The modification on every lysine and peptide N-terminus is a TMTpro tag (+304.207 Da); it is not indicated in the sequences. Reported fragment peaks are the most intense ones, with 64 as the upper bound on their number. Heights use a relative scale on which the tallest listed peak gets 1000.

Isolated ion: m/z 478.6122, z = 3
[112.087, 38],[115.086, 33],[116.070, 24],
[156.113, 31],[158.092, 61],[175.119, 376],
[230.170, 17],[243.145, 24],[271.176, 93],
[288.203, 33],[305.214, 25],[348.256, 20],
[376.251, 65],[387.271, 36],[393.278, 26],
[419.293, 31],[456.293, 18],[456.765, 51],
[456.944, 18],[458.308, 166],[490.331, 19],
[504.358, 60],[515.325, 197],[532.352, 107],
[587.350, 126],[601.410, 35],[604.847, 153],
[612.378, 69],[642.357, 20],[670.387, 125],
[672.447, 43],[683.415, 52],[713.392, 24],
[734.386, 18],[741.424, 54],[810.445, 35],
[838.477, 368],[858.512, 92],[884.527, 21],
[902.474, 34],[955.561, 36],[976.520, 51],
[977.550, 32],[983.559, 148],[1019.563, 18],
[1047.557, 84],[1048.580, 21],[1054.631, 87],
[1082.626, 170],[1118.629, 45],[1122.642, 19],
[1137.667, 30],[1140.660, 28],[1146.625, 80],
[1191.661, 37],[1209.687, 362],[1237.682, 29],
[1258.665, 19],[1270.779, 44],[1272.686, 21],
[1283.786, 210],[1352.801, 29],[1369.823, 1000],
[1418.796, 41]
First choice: ARPAM(+15.99)EAVIR (0.99)
Error: +0.2 ppm; Bonds covered: 8 of 9; Species: Mus musculus; Measured neutral mass: 1432.815 Da
Assignments:
[112.087, 38] = immonium R-NH3,[115.086, 33] = unassigned,[116.070, 24] = unassigned,
[156.113, 31] = unassigned,[158.092, 61] = y1-NH3,[175.119, 376] = y1,
[230.170, 17] = unassigned,[243.145, 24] = unassigned,[271.176, 93] = y2-NH3,
[288.203, 33] = y2,[305.214, 25] = whole tag,[348.256, 20] = a1,
[376.251, 65] = b1,[387.271, 36] = y3,[393.278, 26] = unassigned,
[419.293, 31] = unassigned,[456.293, 18] = unassigned,[456.765, 51] = unassigned,
[456.944, 18] = unassigned,[458.308, 166] = y4,[490.331, 19] = unassigned,
[504.358, 60] = a2,[515.325, 197] = b2-NH3,[532.352, 107] = b2,
[587.350, 126] = y5,[601.410, 35] = a3,[604.847, 153] = unassigned,
[612.378, 69] = b3-NH3,[642.357, 20] = unassigned,[670.387, 125] = y6-CH4SO,
[672.447, 43] = unassigned,[683.415, 52] = b4-NH3,[713.392, 24] = unassigned,
[734.386, 18] = y6,[741.424, 54] = y7-CH4SO,[810.445, 35] = unassigned,
[838.477, 368] = y8-CH4SO,[858.512, 92] = unassigned,[884.527, 21] = unassigned,
[902.474, 34] = y8,[955.561, 36] = unassigned,[976.520, 51] = b6,
[977.550, 32] = unassigned,[983.559, 148] = b7-CH4SO,[1019.563, 18] = a7,
[1047.557, 84] = b7,[1048.580, 21] = unassigned,[1054.631, 87] = unassigned,
[1082.626, 170] = b8-CH4SO,[1118.629, 45] = a8,[1122.642, 19] = unassigned,
[1137.667, 30] = unassigned,[1140.660, 28] = unassigned,[1146.625, 80] = b8,
[1191.661, 37] = unassigned,[1209.687, 362] = unassigned,[1237.682, 29] = unassigned,
[1258.665, 19] = unassigned,[1270.779, 44] = unassigned,[1272.686, 21] = unassigned,
[1283.786, 210] = unassigned,[1352.801, 29] = unassigned,[1369.823, 1000] = unassigned,
[1418.796, 41] = unassigned

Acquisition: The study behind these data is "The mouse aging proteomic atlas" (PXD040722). The origin of the sample is Mus musculus. Recorded for this sample: strain: C57BL/6J; genotype: wild type; mixed in run: ages 6, 15, 24 and 30 months. Peptides were generated by digestion with trypsin. Measured on Orbitrap Fusion Lumos.